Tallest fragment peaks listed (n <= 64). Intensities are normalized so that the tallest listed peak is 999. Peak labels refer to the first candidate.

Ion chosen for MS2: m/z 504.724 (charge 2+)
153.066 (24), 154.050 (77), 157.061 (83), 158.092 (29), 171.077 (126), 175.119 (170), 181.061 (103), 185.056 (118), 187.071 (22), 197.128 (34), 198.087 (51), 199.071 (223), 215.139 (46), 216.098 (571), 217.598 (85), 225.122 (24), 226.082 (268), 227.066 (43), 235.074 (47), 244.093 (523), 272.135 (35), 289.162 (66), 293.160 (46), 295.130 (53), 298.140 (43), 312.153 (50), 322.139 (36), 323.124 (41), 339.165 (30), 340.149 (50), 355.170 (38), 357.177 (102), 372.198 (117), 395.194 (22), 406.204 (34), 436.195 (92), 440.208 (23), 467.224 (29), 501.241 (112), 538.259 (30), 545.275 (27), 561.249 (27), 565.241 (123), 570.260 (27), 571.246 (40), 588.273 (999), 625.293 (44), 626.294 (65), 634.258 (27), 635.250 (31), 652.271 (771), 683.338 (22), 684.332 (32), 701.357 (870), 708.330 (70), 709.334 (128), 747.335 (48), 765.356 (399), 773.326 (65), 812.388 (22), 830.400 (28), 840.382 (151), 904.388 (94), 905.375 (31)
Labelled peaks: y1-NH3+ 158.09, y1+ 175.12, a2+ 216.10, b2-H2O+ 226.08, b2-NH3+ 227.07, b2+ 244.09, y2-NH3+ 272.14, y2+ 289.16, b3-H2O+ 339.17, b3-NH3+ 340.15, b3+ 357.18, y3-CH4SO+ 372.20, y3+ 436.20, y4-CH4SO+ 501.24, y4+ 565.24, y5-CH4SO+ 588.27, y5-H2O+ 634.26, y5-NH3+ 635.25, y5+ 652.27, y6-CH4SO+ 701.36, y6+ 765.36, y7-CH4SO+ 830.40
Potential peptides: {"NEISEM(ox)NR": 0.99}
Modifications: oxidation on M6 | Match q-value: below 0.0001 | Protein match: Keratin, type II cytoskeletal 7 (KRT7, P08729) | Protein's organism: Homo sapiens

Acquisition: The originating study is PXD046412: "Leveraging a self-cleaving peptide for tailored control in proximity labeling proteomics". In terms of species, the sample is from Homo sapiens. The sample: material: cells; extract: streptavidin pull-down of biotinylated proteins. For digestion, trypsin was used. Instrument of acquisition: Q Exactive HF. Charge deconvolution was applied to those fragments whose charge was readable.